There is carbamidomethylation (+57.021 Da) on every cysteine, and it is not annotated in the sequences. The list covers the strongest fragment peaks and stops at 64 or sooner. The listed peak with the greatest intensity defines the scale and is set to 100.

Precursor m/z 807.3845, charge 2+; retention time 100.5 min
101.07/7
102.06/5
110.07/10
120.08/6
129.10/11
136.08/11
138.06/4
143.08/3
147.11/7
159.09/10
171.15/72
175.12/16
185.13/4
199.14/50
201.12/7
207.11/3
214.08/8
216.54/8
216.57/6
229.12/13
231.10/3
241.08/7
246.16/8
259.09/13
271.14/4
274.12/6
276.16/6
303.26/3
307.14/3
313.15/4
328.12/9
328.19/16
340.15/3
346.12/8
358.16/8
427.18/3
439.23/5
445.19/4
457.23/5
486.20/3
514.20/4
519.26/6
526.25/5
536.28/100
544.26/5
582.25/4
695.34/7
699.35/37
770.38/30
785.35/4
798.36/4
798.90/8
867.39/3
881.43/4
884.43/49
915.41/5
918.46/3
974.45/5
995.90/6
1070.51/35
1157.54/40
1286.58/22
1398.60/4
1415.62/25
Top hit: VVEESWNAYPYTR - 0.99
Modifications: none
Elemental formula: C74H104N18O23
Calculated monoisotopic mass: 1612.7522 Da
Precursor mass error: +1.4 ppm
Bond coverage: 10 of 12
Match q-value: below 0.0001
Taxon: Homo sapiens
Neutral mass: 1612.754 Da
Residues the ladder does not order: Y11-T12
Labelled peaks:
101.07/7 <?>
102.06/5 <imm(E)>
110.07/10 <?>
120.08/6 <?>
129.10/11 <?>
136.08/11 <imm(Y)>
138.06/4 <?>
143.08/3 <?>
147.11/7 <?>
159.09/10 <imm(W)>
171.15/72 <a2>
175.12/16 <y1>
185.13/4 <?>
199.14/50 <b2>
201.12/7 <VE-CO internal>
207.11/3 <?>
214.08/8 <?>
216.54/8 <?>
216.57/6 <?>
229.12/13 <VE internal>
231.10/3 <EE-CO internal>
241.08/7 <EE-H2O internal>
246.16/8 <?>
259.09/13 <EE internal>
271.14/4 <?>
274.12/6 <SW internal>
276.16/6 <?>
303.26/3 <?>
307.14/3 <?>
313.15/4 <?>
328.12/9 <EES-H2O internal>
328.19/16 <b3>
340.15/3 <VEE-H2O internal>
346.12/8 <EES internal>
358.16/8 <VEE internal>
427.18/3 <?>
439.23/5 <y3>
445.19/4 <VEES internal>
457.23/5 <b4>
486.20/3 <?>
514.20/4 <?>
519.26/6 <y4-NH3>
526.25/5 <b5-H2O>
536.28/100 <y4>
544.26/5 <b5>
582.25/4 <?>
695.34/7 <?>
699.35/37 <y5>
770.38/30 <y6>
785.35/4 <?>
798.36/4 <?>
798.90/8 <?>
867.39/3 <y7-NH3>
881.43/4 <?>
884.43/49 <y7>
915.41/5 <b8>
918.46/3 <?>
974.45/5 <?>
995.90/6 <?>
1070.51/35 <y8>
1157.54/40 <y9>
1286.58/22 <y10>
1398.60/4 <y11-NH3>
1415.62/25 <y11>

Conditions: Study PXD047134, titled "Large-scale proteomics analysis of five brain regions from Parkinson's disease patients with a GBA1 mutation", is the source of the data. The biological source of the sample is Homo sapiens. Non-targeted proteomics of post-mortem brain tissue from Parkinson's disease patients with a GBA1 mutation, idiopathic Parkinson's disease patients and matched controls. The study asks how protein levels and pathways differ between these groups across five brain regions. Sample conditions: material: brain tissue; clinical group: idiopathic Parkinson's disease. The peptides come from proteins digested with trypsin. Acquisition: HCD on Q Exactive HF.